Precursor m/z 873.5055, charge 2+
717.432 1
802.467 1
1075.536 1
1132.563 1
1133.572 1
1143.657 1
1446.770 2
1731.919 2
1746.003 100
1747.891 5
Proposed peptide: KVEFVLDLPKTVTGK[Lactyl] - 25% / KVEFVLDLPK[Lactyl]TVTGK - 15%
Same sequence; the site is what is uncertain.
Fragment assignments (best match):
mz,ion
1746.003,p
1143.657,y10
802.467,y7

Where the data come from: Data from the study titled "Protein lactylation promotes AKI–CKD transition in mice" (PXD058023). Origin (species): Mus musculus. Protein digestion was performed with trypsin. Instrument: timsTOF Pro. Multiply charged fragments may be listed at their singly charged m/z, since the data were charge-deconvoluted.